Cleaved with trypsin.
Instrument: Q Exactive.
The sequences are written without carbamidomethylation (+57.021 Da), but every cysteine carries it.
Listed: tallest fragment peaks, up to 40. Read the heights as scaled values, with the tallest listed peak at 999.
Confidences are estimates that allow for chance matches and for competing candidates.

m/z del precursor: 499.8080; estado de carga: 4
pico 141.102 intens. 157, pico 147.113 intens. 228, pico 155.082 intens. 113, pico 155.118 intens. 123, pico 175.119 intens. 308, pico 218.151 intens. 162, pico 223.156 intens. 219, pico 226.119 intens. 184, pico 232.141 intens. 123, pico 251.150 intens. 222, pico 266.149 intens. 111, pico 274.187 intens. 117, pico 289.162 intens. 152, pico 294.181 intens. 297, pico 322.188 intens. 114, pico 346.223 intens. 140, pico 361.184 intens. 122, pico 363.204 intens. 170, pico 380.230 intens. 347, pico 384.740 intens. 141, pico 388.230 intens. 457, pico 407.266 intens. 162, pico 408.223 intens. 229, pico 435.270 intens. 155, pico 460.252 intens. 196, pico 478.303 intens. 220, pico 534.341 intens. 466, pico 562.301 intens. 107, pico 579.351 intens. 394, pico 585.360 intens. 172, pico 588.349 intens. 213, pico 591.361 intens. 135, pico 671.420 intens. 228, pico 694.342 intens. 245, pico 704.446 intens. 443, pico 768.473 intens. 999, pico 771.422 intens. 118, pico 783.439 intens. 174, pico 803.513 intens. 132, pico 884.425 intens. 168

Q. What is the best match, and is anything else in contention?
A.
1. HILLGIGVPQTVPGLIVNR, probability 99%

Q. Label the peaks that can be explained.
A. 768.473: y7 | 534.341: b5 | 388.230: y3 | 704.446: b7 | 175.119: y1 | 671.420: y6 | 251.150: b2 | 223.156: a2 | 588.349: y11-H2O^2 | 226.119: PQ internal | 289.162: y2 | 384.740: y7^2 | 346.223: b3-H2O | 803.513: b8 | 155.082: PG internal

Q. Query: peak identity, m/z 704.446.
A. Identity of m/z 704.446: b7 - the first 7 residues (HILLGIG), charge 1+.